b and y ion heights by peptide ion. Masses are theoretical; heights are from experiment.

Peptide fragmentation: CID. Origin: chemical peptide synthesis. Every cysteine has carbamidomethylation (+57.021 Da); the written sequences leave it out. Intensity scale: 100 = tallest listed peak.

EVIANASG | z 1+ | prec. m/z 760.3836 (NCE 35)
342.202 5 b3
348.151 6 y4
413.239 6 b4
419.188 15 y5
527.282 21 b5
532.273 26 y6
598.320 100 b6
685.352 51 b7

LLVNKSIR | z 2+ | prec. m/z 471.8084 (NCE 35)
175.119 6 y1
227.175 38 b2
288.203 4 y2
309.190 9 y5 2+
326.244 7 b3
358.724 100 y6 2+
375.235 28 y3
415.266 53 y7 2+
440.287 4 b4
503.330 19 y4
568.382 3 b5
617.373 64 y5
655.414 2 b6
716.441 95 y6
768.498 4 b7
829.525 3 y7

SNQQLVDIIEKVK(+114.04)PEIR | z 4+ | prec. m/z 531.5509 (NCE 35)
202.082 1 b2
257.653 2 y4 2+
288.203 3 y2
328.538 1 y7 3+
378.722 4 y5 2+
409.247 10 y9 3+
417.246 1 y3
428.256 2 y6 2+
446.942 12 y10 3+
458.199 5 b4
485.284 16 y11 3+
492.303 6 y7 2+
514.298 21 y4
518.307 6 y12 3+
537.302 1 b13 3+
556.825 52 y8 2+
569.653 3 b14 3+
571.283 25 b5
598.688 1 y14 3+
612.667 1 b15 3+
613.367 89 y9 2+
634.846 1 b11 2+
641.374 13 y15 3+
669.909 18 y10 2+
670.352 22 b6
679.388 1 y16 3+
684.380 2 b12 2+
727.422 100 y11 2+
756.436 1 y5
776.956 3 y12 2+
785.379 18 b7
805.449 2 b13 2+
898.463 8 b8

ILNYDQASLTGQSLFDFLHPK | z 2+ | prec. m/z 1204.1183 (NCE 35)
381.224 11 y3
494.309 5 y4
504.282 7 b4
616.327 7 y10 2+
619.309 11 b5
641.377 33 y5
695.362 5 y12 2+
747.367 16 b6
751.904 5 y13 2+
756.404 22 y6
795.420 15 y14 2+
818.404 18 b7
830.938 7 y15 2+
894.968 18 y16 2+
903.472 38 y7
905.436 13 b8
952.481 5 y17 2+
1016.556 20 y8
1018.520 29 b9
1034.013 27 y18 2+
1082.539 25 b19 2+
1091.034 47 y19 2+
1103.588 55 y9
1119.568 38 b10
1131.066 29 b20 2+
1147.576 29 y20 2+
1176.589 45 b11
1231.647 13 y10
1288.668 100 y11
1304.648 18 b12
1389.716 98 y12
1391.680 5 b13
1502.800 40 y13
1504.764 9 b14
1589.832 80 y14
1651.833 7 b15
1660.869 45 y15
1766.859 13 b16
1788.928 22 y16
1903.955 9 y17
1913.928 5 b17